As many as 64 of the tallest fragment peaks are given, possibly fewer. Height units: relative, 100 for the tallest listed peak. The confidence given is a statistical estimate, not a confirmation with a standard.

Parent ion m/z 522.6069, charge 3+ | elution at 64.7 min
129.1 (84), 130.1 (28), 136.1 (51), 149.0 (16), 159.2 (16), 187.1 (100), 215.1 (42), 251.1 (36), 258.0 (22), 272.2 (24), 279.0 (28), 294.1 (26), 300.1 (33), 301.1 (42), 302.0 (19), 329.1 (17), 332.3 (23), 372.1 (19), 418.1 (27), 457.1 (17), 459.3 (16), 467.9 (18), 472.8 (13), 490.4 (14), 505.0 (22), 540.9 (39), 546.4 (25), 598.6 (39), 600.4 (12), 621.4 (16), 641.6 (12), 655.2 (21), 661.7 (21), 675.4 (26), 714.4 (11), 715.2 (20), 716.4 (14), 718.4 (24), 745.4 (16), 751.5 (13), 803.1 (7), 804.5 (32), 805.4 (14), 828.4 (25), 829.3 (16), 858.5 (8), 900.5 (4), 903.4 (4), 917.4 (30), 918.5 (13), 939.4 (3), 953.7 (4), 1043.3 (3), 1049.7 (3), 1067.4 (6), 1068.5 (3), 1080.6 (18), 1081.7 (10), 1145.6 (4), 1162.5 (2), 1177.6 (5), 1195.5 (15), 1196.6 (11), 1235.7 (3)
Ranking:
1. AGELDYLEETLKGK (prob. 99%)
PTMs: none
Mass error: +0.3 ppm
Intensity explained: 38%
Bonds covered: 9 of 13
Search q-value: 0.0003
Neutral mass: 1564.799 Da
Order not shown by the fragments: A1-G2, T10-L11, K12-K14
Identified fragments:
332.3,y3
546.4,y5
675.4,y6
804.5,y7
917.4,y8
459.3,y8++
1080.6,y9
540.9,y9++
1195.5,y10
598.6,y10++
655.2,y11++
129.1,b2
258.0,b3
900.5,y8-NH3
1177.6,y10-H2O
136.1,imm(Y)
805.4,y7 M+1
918.5,y8 M+1
1081.7,y9 M+1
1196.6,y10 M+1

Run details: Taxon: Xenopus laevis. Sample details: material: egg extract; extract: biotinylated H3.3 N-terminal tail peptide pull-down, streptavidin beads. Enzyme: trypsin. The instrument was Orbitrap Fusion, and the fragmentation method was HCD. The fragment scans are low resolution (about ±0.5 m/z).